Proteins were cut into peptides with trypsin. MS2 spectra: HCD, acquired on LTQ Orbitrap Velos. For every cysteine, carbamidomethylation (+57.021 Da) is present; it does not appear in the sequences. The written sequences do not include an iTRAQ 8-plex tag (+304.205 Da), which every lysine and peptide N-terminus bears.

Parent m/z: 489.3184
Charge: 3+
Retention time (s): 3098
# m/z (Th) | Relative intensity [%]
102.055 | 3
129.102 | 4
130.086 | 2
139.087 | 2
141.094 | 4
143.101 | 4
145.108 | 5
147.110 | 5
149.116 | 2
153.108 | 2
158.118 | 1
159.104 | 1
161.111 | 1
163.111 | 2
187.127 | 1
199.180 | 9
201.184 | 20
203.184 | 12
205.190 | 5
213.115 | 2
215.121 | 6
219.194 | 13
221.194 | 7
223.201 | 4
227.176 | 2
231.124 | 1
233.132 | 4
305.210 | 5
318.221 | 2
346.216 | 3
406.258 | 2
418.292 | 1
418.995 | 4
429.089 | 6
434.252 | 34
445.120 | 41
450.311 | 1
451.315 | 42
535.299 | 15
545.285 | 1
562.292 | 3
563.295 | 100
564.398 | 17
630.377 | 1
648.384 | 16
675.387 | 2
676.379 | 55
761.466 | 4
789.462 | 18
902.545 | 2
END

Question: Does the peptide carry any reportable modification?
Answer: None.

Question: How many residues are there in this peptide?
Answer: Length: 7 residues.

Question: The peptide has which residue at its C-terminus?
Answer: K, lysine.

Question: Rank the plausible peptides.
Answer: EEILLIK
How sure: high, 95%
Other possibilities: -

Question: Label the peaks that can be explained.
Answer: 102.055 (E immonium), 199.180 (IL-CO internal), 227.176 (IL internal), 305.210 (tag ion), 406.258 (a1), 434.252 (b1), 451.315 (y1), 535.299 (a2), 545.285 (b2-H2O), 563.295 (b2), 564.398 (y2), 648.384 (a3), 676.379 (b3), 761.466 (a4), 789.462 (b4), 902.545 (b5)

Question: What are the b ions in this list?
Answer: b1, b2, b3, b4 and b5.

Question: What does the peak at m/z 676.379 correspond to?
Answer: For m/z 676.379, the assignment is b3: the first 3 residues (EEI), charge 1+.